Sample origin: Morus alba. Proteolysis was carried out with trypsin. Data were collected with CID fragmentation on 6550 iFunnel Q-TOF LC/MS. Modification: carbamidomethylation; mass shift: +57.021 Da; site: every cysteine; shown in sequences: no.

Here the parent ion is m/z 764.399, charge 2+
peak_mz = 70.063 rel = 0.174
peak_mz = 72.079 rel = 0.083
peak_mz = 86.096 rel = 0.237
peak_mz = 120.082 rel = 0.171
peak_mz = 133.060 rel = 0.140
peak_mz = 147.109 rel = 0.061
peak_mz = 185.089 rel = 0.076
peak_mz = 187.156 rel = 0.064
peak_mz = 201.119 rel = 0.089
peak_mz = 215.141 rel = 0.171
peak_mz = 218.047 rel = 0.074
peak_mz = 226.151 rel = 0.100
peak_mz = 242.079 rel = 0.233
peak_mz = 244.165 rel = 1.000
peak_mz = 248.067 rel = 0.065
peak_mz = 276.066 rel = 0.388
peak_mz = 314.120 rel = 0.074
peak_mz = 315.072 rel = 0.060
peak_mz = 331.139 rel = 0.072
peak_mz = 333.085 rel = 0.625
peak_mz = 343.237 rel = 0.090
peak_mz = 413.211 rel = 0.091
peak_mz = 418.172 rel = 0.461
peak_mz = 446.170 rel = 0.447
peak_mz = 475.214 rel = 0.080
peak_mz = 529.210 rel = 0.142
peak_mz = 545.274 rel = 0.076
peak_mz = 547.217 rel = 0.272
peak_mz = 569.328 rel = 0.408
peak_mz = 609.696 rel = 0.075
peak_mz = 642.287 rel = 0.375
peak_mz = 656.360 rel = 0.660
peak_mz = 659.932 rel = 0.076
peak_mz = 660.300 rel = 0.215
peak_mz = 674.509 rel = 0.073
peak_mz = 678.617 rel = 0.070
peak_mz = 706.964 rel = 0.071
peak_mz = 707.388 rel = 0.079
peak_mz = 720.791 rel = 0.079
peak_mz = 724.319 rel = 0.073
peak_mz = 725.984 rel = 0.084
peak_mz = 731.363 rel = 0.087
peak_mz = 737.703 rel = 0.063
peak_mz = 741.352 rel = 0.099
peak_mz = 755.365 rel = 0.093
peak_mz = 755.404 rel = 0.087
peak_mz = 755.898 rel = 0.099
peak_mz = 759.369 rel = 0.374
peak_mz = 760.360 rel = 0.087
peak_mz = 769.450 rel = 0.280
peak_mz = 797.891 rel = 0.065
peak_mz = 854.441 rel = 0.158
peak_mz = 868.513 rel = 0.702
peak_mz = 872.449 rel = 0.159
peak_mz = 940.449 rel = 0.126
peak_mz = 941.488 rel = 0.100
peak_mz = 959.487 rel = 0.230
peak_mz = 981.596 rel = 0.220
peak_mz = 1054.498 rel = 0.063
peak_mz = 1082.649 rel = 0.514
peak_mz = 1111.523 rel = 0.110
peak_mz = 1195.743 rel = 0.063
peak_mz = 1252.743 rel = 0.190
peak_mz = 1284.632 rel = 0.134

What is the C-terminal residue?
It is lysine (K).

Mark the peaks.
244.17 y2 +PK, 343.24 y3 +V, 569.33 y5 +PE, 656.36 y6 +S, 769.45 y7 +L, 868.51 y8 +V, 981.60 y9 +I, 1082.65 y10 +T, 1195.74 y11 +L, 1252.74 y12 +G, 276.07 b2 +DC, 333.09 b3 +G, 446.17 b4 +L, 547.22 b5 +T, 660.30 b6 +I, 759.37 b7 +V, 872.45 b8 +L, 959.49 b9 +S, 1284.63 b12 +PEV, 315.07 b3-H2O, 529.21 b5-H2O, 642.29 b6-H2O, 741.35 b7-H2O, 854.44 b8-H2O, 248.07 a2, 418.17 a4, 755.40 precursor-H2O^2+, 755.90 precursor-NH3^2+, 70.06 immonium P, 72.08 immonium V, 86.10 immonium L/I

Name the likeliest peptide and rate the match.
DCGLTIVLSPEVPK (confidence 0.90)

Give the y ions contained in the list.
y2, y3, y5, y6, y7, y8, y9, y10, y11 and y12.